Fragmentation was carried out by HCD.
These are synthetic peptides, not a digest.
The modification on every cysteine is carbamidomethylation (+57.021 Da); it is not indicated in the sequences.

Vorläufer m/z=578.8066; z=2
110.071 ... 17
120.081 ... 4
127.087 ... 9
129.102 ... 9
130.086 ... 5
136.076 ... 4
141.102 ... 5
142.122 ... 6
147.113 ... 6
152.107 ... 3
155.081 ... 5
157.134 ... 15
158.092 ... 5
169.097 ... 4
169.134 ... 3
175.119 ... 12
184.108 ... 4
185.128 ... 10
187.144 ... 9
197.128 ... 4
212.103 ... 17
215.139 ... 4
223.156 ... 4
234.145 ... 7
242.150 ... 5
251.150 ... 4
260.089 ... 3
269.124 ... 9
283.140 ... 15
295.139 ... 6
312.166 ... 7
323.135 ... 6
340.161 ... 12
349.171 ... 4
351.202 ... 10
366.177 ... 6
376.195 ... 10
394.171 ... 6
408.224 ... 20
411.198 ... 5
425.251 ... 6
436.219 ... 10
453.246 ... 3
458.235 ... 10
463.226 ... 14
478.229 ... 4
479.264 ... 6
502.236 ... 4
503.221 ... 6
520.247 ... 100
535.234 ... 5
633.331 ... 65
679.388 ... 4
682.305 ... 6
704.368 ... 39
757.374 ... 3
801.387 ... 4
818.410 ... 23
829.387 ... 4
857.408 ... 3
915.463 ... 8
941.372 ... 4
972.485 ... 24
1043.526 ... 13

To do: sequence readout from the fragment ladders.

The precursor m/z of 578.8066 at charge 2+ translates to a neutral mass of 1155.599 Da.

Here is the y series, read from the C-terminus and starting from water plus a proton (19.018):
y1 175.119: +156.101 = R
y 376.195: +201.076 = a gap (could be N + S, in either order)
y 463.226: +87.031 = S
y 520.247: +57.021 = G
y 633.331: +113.084 = L/I
y 704.368: +71.037 = A
y 818.410: +114.042 = N
y 915.463: +97.053 = P
y 972.485: +57.022 = G
y 1043.526: +71.041 = A
Last y ion to MH+: 113.08 = L/I

b-ion series, N-terminus onward, starting at 1.007 (a proton):
b2 185.128: +184.121 = a gap (could be A + L/I, in either order)
b3 242.150: +57.022 = G
b5 453.246: +211.096 = a gap (could be N + P, in either order)

Together the steps give LAGPNALGS(201.076 Da)R, with each open stretch written as its mass. Read L as L or I.

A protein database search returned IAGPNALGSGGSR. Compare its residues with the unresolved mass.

The gap of 201.076 is GGS, calculated 201.075.
Calculated mass 1155.600 Da; observed 1155.599 Da.

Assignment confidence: confident
Peak identities: GP-CO internal (127.087), GP internal (155.081), a2 (157.134), y1-NH3 (158.092), y1 (175.119), PN-CO internal (184.108), b2 (185.128), PN internal (212.103), b3 (242.150), GPN internal (269.124), PNA internal (283.140), AGPN internal (340.161), y4 (376.195), a5 (425.251), b5-NH3 (436.219), b5 (453.246), y10 2+ (458.235), y5 (463.226), y11-NH3 2+ (478.229), y6-H2O (502.236), y6-NH3 (503.221), y6 (520.247), y7 (633.331), y8 (704.368), y9-NH3 (801.387), y9 (818.410), y10 (915.463), y11 (972.485), y12 (1043.526)